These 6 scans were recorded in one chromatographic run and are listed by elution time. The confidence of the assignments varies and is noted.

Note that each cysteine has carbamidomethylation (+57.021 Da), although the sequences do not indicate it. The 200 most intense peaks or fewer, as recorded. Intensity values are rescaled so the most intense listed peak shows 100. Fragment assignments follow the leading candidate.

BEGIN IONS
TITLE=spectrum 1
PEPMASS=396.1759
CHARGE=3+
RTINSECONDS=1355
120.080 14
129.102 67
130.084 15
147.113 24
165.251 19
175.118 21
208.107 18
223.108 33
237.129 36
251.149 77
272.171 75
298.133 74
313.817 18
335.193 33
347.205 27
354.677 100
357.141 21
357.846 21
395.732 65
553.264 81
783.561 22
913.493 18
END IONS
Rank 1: no peptide assigned

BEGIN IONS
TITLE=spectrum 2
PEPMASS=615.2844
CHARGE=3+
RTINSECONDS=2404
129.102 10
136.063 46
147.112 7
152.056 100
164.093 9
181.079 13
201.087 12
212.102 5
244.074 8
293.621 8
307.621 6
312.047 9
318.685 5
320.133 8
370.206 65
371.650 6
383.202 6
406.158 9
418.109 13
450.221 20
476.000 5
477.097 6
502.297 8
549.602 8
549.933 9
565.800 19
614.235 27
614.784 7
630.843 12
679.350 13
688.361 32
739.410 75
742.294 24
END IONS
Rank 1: unknown

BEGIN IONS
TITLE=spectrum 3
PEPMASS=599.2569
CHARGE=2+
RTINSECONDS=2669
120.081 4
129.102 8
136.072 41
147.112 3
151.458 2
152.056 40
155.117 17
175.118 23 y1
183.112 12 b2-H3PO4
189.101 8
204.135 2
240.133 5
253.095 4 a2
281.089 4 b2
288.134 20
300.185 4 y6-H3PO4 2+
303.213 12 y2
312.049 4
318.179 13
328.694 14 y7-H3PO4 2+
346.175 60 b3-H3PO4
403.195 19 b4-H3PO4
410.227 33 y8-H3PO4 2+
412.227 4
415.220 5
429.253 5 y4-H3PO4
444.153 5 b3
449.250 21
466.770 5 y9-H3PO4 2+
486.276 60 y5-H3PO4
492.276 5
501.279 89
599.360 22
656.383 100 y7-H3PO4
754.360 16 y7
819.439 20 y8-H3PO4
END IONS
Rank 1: S(+79.97)LYGLGGS(+79.97)KR (0.99)
Chemical formula: C45H78N14O20P2; Mass error: +0.0 ppm; Explained intensity: 56%; Backbone bonds with an ion: 4 of 9; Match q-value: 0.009; Residues whose order the peaks leave open: S1-L2, G4-S8

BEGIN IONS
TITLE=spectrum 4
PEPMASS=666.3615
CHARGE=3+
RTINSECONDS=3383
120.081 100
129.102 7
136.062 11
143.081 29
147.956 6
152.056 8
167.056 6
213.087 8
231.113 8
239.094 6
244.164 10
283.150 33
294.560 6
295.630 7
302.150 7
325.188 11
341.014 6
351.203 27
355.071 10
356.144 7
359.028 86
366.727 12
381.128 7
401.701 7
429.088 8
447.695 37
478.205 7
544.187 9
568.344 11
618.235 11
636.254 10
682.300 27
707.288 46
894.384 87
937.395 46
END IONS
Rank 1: no peptide assigned

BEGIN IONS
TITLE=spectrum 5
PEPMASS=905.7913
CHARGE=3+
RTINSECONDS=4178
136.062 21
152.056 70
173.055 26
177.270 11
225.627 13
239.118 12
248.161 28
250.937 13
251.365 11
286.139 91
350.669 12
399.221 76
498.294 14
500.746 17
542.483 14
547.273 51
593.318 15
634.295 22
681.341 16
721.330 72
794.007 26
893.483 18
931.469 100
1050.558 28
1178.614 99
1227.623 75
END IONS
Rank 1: no peptide assigned

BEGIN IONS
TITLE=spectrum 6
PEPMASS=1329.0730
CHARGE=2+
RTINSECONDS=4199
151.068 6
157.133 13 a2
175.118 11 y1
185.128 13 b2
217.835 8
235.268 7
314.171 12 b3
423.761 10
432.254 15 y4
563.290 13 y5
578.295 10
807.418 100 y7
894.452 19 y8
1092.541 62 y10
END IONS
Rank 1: ALEYSNGIFDCQS(+79.97)PTSPFMGSLR (0.80); alternatively ALEYS(+79.97)NGIFDCQSPTSPFMGSLR (0.10)
Same sequence; the site is what is uncertain.
Source protein: Liprin-beta-1 (PPFIBP1, Q86W92)

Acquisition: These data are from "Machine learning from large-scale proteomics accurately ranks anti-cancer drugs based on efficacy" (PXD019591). Sample origin: Homo sapiens. Cleavage enzyme: trypsin. MS/MS acquired on Q Exactive Plus.